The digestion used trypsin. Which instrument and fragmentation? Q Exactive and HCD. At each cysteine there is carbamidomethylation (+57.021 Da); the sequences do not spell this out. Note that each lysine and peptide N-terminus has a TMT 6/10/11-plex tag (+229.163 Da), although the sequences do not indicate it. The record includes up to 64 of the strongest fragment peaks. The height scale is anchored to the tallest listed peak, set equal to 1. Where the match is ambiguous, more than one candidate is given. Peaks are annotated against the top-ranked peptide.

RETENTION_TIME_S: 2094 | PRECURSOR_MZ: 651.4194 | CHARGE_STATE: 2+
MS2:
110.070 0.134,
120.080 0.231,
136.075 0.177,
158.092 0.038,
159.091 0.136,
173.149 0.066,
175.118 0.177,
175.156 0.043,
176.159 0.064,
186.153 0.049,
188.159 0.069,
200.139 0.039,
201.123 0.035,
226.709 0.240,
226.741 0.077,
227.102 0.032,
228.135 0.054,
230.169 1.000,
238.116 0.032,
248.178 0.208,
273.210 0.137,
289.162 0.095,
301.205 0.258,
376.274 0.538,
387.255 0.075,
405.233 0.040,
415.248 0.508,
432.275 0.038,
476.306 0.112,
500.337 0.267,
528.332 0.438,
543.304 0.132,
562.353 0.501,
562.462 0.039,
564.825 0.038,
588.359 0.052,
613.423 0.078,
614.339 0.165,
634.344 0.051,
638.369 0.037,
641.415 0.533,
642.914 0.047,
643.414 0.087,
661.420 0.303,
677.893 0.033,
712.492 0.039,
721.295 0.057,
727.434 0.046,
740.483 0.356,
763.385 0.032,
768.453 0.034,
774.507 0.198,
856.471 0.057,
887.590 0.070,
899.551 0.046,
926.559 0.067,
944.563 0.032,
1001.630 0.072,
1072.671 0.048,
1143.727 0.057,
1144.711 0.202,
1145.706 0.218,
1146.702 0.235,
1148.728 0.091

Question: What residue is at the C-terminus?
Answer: It is lysine (K).

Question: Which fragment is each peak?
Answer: 376.274: y1 | 562.353: y2 | 661.420: y3 | 774.507: y4 | 887.590: y5 | 1001.630: y6 | 301.205: b1 | 415.248: b2 | 528.332: b3 | 641.415: b4 | 740.483: b5 | 926.559: b6 | 643.414: y3-18 | 273.210: a1 | 387.255: a2 | 500.337: a3 | 613.423: a4 | 712.492: a5 | 200.139: int. NI-28 | 228.135: int. NI | 159.091: imm W | 230.169: intact tag

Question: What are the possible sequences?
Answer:
1. ANILVWK (prob. 99%)